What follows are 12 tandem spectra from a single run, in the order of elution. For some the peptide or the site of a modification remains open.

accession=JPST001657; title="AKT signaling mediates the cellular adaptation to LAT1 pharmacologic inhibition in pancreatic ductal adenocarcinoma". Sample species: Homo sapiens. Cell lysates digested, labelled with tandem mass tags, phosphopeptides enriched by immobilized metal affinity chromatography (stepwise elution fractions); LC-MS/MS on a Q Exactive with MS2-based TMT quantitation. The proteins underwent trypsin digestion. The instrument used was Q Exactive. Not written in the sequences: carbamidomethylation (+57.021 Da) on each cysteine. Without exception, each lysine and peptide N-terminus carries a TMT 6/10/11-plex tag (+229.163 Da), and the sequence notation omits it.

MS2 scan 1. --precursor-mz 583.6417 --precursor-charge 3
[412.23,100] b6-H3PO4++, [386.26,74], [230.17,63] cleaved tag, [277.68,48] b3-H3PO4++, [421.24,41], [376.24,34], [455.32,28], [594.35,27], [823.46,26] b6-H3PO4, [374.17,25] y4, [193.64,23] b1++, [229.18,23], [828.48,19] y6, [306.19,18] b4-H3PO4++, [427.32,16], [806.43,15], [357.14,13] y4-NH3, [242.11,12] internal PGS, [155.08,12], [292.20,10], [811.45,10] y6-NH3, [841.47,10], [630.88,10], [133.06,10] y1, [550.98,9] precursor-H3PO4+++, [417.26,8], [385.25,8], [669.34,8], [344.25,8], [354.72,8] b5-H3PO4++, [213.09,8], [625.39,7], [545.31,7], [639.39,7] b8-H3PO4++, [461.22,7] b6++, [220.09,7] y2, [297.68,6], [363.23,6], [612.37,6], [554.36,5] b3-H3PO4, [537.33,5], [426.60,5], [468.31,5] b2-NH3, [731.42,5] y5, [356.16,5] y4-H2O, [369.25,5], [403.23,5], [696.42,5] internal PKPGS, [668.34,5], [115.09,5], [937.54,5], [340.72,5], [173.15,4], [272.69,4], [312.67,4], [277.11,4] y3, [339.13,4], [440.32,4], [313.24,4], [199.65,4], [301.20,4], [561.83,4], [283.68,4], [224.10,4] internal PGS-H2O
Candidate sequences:
1) RVS(+79.97)GPDPKPGSN | 0.99
Protein's organism: Homo sapiens
Observed mass: 1747.903 Da
Order not fixed by the main ion series: V2-D6

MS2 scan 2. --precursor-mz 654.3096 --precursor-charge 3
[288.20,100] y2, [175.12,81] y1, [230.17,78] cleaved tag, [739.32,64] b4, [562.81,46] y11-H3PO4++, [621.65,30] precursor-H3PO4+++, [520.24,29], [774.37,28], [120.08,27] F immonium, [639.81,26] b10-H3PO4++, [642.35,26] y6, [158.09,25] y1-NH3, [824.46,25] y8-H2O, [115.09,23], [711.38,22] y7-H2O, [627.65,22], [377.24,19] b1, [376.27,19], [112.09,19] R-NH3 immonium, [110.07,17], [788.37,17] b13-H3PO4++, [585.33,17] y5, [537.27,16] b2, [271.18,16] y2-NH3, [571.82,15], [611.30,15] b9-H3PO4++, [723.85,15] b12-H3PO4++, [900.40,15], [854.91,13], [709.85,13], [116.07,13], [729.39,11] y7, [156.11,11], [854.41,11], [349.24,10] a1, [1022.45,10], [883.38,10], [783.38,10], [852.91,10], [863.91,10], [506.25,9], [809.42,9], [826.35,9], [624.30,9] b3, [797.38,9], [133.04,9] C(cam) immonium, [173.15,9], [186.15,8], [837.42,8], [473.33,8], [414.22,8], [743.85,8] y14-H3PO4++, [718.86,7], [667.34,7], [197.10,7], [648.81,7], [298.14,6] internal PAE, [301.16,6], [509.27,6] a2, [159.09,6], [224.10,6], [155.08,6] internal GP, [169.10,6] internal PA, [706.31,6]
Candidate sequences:
1) FCSN(+0.98)S(+79.97)GRLSGPAELR | 0.90
Protein's organism: Homo sapiens
Observed mass: 1959.907 Da
Order not fixed by the main ion series: S5-L8, P11-E13

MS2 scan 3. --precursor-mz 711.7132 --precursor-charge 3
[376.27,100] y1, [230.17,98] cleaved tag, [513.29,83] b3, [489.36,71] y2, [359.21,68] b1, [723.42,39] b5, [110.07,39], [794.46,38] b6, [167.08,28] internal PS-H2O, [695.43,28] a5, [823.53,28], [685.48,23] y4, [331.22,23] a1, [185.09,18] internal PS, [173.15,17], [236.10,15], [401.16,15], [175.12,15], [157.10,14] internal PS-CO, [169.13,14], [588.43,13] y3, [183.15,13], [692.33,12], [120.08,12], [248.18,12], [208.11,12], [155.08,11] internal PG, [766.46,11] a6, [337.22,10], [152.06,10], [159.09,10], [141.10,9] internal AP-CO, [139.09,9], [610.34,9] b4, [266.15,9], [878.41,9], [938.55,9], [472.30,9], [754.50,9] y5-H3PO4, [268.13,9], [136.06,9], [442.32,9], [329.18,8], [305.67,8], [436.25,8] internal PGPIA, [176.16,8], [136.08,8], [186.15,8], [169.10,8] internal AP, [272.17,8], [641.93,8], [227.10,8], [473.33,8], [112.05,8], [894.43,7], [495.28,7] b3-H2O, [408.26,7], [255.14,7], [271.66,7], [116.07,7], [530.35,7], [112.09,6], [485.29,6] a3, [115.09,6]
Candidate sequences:
1) EPGPIAPSTNSS(+79.97)PVLK picked at isotope +1 | 0.70
2) EPGPIAPS(+79.97)TN(+0.98)SSPVLK | 0.10
3) EPGPIAPSTNS(+79.97)SPVLK picked at isotope +1 | 0.05
Protein's organism: Homo sapiens
Observed mass: 2132.118 Da (M+1 peak)

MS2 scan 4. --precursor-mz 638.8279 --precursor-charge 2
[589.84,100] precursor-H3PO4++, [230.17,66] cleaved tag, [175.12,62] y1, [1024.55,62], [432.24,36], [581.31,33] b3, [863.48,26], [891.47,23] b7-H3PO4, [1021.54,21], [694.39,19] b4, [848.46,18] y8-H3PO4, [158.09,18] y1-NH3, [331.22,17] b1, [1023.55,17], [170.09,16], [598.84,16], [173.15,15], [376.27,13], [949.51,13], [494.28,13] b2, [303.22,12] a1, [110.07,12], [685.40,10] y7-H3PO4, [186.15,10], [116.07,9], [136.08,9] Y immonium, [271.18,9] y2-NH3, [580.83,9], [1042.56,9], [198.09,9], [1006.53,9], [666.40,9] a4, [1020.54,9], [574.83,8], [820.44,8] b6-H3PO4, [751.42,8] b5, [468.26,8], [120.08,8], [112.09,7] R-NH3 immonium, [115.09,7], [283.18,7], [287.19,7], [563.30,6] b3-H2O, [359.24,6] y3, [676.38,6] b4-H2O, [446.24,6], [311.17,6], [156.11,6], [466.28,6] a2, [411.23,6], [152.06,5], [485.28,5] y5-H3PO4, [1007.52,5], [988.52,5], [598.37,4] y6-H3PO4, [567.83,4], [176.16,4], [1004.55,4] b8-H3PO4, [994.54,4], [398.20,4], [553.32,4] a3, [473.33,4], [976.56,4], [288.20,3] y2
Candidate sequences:
1) TYSLGS(+79.97)ALR | 0.99
Protein's organism: Homo sapiens
Observed mass: 1275.641 Da
Order not fixed by the main ion series: none

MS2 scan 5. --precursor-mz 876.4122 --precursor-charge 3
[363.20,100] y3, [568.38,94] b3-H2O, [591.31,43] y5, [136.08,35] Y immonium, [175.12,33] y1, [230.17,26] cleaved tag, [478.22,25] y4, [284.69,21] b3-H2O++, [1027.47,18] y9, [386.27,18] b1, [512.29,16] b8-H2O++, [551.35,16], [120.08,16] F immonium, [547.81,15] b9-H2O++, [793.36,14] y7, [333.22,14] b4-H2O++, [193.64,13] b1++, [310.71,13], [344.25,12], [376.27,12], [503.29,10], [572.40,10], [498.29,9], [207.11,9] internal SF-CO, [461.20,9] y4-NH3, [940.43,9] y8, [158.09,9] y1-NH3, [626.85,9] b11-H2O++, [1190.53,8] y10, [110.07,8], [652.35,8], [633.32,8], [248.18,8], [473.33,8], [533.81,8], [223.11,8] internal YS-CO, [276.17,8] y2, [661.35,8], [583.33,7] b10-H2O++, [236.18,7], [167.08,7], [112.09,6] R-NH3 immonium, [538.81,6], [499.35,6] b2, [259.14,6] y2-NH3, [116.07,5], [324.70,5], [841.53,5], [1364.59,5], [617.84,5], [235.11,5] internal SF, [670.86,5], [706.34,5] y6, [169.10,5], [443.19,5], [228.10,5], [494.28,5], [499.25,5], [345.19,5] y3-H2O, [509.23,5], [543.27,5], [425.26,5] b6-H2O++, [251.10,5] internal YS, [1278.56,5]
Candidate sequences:
1) RLSPPSSSAASS(+79.97)YSFSDLN(+0.98)STR | 0.45
Observed mass: 2626.215 Da

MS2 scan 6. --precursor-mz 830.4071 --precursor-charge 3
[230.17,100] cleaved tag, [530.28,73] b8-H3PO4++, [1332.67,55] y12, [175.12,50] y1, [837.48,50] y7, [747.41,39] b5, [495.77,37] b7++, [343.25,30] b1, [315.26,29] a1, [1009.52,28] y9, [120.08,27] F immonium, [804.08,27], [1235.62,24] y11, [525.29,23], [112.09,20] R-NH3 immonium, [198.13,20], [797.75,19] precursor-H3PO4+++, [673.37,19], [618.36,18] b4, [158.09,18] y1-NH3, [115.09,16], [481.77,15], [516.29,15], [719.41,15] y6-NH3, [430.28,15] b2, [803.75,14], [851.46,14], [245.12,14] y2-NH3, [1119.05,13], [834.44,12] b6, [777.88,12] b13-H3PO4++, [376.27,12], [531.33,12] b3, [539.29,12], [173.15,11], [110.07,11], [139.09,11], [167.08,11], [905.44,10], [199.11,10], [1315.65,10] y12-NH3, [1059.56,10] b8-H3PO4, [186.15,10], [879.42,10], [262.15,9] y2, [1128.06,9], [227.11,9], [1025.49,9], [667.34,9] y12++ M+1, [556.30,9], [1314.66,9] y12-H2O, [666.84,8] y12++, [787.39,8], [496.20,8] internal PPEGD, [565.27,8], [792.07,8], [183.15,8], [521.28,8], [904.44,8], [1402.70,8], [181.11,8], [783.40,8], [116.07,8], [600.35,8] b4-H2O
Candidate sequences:
1) ISTSESRS(+79.97)PPEGDTTLFLSR | 0.99
Protein's organism: Homo sapiens
Observed mass: 2488.199 Da
Order not fixed by the main ion series: P10-E11, G12-D13, T14-L18

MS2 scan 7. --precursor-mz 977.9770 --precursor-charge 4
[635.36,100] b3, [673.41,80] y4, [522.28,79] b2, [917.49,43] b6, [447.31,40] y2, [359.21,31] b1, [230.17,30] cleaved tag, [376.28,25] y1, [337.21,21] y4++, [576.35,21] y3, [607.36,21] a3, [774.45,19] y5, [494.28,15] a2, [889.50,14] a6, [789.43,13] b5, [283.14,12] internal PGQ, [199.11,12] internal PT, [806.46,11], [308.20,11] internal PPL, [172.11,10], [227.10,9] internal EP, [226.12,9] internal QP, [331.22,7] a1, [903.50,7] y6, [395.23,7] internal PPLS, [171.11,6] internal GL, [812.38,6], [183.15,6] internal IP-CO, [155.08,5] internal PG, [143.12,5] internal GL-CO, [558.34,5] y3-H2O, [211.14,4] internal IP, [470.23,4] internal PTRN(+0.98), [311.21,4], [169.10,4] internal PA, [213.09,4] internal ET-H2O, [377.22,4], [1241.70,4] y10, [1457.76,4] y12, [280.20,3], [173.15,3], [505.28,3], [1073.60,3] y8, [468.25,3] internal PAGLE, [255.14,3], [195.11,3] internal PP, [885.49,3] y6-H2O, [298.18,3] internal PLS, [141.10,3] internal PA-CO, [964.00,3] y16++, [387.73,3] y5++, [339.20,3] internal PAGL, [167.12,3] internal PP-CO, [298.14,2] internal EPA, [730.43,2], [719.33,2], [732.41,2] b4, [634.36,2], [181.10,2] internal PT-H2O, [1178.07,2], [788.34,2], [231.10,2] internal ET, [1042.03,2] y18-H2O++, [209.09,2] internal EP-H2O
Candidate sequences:
1) EYIPGQPPLSQS(+79.97)SDSSPTRN(+0.98)SEPAGLETPEAK | 0.25
2) EYIPGQPPLSQSSDSS(+79.97)PTRNSEPAGLETPEAK picked at isotope +1 | 0.25
3) EYIPGQPPLS(+79.97)QSSDSSPTRNSEPAGLETPEAK picked at isotope +1 | 0.10
4) EYIPGQPPLSQSSDS(+79.97)SPTRNSEPAGLETPEAK picked at isotope +1 | 0.05
Observed mass: 3907.879 Da

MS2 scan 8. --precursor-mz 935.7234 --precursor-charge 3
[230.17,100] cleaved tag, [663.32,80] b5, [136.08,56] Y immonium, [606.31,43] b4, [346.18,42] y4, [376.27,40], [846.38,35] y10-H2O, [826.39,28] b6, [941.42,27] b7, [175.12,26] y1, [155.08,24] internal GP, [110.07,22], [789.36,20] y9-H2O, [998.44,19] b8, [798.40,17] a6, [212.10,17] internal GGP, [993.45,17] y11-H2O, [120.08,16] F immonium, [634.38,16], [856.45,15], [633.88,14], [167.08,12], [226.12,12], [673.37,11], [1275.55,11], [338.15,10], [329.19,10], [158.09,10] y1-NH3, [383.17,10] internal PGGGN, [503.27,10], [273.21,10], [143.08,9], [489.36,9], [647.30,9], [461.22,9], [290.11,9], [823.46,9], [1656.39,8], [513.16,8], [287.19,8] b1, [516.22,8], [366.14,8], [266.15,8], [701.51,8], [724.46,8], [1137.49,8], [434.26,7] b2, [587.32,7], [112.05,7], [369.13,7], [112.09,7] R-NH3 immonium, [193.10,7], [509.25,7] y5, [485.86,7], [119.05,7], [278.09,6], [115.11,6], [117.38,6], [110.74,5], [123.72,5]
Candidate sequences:
1) GFGDGYN(+0.98)GY(+79.97)GGGPGGGNFGGSPGYGGGR | 0.50
2) GFGDGYNGYGGGPGGGNFGGS(+79.97)PGYGGGR picked at isotope +1 | 0.40
Protein's organism: Homo sapiens
Observed mass: 2804.148 Da

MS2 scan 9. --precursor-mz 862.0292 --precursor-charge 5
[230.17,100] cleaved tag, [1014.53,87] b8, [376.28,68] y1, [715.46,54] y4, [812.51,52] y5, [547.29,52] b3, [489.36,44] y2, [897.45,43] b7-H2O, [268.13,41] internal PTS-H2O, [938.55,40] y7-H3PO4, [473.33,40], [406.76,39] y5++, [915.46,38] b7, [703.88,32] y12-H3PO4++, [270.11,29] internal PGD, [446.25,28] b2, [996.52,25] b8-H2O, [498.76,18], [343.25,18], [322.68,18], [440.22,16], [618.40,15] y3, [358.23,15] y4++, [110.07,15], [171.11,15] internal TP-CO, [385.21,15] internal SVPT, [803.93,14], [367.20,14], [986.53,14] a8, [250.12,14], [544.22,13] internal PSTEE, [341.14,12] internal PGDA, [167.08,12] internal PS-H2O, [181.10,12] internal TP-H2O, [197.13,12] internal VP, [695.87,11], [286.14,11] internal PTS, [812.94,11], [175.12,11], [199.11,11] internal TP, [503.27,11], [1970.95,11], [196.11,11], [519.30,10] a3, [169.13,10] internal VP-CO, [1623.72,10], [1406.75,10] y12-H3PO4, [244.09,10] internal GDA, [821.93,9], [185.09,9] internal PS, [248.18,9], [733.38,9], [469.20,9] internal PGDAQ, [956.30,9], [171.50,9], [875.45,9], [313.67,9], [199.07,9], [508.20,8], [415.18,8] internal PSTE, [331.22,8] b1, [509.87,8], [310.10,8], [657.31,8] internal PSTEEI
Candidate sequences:
1) TDTPPSSVPTSVISTPSTEEIQSETPGDAQGS(+79.97)PPELK picked at isotope +1 | 0.90
Protein's organism: Homo sapiens
Observed mass: 4305.110 Da (M+1 peak)
Order not fixed by the main ion series: P4-S7, P9-S32

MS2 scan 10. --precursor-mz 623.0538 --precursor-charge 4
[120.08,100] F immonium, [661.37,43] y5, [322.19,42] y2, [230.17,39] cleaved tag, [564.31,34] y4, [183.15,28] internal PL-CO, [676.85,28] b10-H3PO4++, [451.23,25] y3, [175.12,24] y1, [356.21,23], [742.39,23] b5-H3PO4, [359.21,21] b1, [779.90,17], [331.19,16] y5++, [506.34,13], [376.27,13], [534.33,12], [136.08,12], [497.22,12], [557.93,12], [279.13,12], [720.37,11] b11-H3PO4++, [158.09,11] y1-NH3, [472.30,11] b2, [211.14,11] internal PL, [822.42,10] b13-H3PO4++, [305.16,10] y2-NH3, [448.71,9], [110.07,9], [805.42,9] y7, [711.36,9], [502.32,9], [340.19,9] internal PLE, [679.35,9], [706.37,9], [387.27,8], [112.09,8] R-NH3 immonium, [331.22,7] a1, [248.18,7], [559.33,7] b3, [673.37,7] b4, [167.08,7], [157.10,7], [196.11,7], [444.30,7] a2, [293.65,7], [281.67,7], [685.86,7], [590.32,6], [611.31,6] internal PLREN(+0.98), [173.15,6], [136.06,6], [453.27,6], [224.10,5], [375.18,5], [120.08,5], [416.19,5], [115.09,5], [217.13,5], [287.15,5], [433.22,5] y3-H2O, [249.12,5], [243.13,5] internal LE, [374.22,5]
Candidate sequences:
1) ELSNS(+79.97)PLREN(+0.98)SFGSPLEFR | 0.90
Protein's organism: Homo sapiens
Observed mass: 2488.186 Da
Order not fixed by the main ion series: S5-F12, G13-S14

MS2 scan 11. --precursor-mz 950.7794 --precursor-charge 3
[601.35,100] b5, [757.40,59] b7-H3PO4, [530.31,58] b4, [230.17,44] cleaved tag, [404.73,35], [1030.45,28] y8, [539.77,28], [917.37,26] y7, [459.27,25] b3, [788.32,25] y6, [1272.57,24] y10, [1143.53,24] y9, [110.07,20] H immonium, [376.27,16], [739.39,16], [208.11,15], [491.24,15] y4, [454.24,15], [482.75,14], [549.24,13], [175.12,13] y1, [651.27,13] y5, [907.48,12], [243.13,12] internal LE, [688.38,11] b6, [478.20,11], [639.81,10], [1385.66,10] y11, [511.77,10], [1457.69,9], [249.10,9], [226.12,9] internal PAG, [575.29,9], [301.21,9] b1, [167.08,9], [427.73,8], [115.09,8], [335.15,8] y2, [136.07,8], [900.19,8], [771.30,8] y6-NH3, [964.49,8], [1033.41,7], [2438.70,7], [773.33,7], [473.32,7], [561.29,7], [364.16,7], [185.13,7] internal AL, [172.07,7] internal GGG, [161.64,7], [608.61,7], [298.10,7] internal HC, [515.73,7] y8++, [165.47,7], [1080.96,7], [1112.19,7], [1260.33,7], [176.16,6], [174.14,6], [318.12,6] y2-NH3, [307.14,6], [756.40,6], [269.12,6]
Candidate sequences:
1) ASAAASS(+79.97)PAGGGAEALELLEHCGVCR | 0.99
Protein's organism: Homo sapiens
Observed mass: 2849.316 Da
Order not fixed by the main ion series: S2-A3, S7-A15, G23-V24

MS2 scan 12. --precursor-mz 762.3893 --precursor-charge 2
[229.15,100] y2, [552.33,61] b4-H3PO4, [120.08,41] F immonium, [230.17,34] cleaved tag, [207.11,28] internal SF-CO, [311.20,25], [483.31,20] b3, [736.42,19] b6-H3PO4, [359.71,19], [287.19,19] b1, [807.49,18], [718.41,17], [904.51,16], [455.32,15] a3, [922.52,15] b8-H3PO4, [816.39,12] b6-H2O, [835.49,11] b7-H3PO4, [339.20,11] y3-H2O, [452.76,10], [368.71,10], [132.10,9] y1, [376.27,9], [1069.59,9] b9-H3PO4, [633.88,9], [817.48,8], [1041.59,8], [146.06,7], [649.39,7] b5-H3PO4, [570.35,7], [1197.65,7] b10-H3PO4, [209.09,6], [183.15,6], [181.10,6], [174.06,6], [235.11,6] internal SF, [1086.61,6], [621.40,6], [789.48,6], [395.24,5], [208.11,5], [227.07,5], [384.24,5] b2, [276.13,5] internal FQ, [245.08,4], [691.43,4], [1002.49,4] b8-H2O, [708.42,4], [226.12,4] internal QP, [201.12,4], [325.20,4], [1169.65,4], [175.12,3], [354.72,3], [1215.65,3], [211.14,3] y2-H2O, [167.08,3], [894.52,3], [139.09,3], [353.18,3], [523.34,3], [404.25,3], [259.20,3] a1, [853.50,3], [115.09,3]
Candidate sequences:
1) GPVS(+79.97)PSVSFQPL | 0.95
Protein's organism: Homo sapiens
Observed mass: 1522.764 Da
Order not fixed by the main ion series: S4-Q10